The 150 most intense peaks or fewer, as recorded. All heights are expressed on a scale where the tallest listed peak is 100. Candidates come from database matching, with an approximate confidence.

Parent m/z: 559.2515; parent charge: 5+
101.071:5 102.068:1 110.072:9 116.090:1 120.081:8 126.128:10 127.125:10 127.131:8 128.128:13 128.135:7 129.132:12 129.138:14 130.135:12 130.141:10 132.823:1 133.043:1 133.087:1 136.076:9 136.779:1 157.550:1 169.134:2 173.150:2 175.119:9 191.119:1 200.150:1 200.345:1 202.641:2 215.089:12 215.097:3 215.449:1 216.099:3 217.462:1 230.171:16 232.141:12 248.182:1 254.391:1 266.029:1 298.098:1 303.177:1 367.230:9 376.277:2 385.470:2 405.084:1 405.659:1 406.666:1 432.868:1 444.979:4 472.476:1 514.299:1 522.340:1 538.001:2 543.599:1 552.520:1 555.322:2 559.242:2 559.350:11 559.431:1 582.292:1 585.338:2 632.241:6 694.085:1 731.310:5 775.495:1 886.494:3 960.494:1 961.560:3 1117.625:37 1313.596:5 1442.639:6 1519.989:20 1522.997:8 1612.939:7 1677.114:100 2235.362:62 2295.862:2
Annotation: 230.171 (tag ion), 129.138 (reporter), 128.128 (reporter), 129.132 (reporter), 130.135 (reporter), 130.141 (reporter), 127.125 (reporter), 126.128 (reporter), 175.119 (y1), 110.072 (Imm-H), 136.076 (Imm-Y), 367.230 (b1), 127.131 (reporter), 120.081 (Imm-F), 128.135 (reporter), 632.241 (y4), 1442.639 (b10), 731.310 (y5), 101.071 (Imm-Q), 1313.596 (b9), 585.338 (b3), 514.299 (b2), 133.043 (Imm-C(cam))
Top candidate: [TMT6plex]-HFATSC[Carbamidomethyl]HQDEYSQQIVC[Carbamidomethyl]HC[Carbamidomethyl]R
Estimated confidence: 90%
Mods: a TMT 6/10/11-plex tag on the N-terminus, carbamidomethylation on C6, carbamidomethylation on C17 and carbamidomethylation on C19; Chemical formula: C113[13C]4H175N36[15N]O37S3; Mass error: -0.2 ppm; Backbone bonds with an ion: 8 of 19; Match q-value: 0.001; Order not fixed by the main ion series: T4-D9, Y11-I15, C17-C19

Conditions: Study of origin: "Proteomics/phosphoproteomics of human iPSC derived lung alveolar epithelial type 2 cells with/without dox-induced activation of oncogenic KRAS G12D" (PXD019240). The sample analysed here came from Homo sapiens. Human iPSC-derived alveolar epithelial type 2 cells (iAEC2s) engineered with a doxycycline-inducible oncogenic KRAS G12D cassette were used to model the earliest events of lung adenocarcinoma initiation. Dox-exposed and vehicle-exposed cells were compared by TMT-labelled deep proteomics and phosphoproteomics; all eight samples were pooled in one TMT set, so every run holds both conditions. Sample conditions: strain: iPSC line with NKX2-1 GFP and SFTPC tdTomato reporters; material: iPSC-derived alveolar epithelial type 2 cells; genotype: doxycycline-inducible KRAS G12D in AAVS1; extract: whole proteome; tmt mix: doxycycline vs vehicle. The digestion used trypsin. Which instrument? Q Exactive HF-X. Processing: isotope clusters collapsed and converted to charge 1; other peaks left as measured.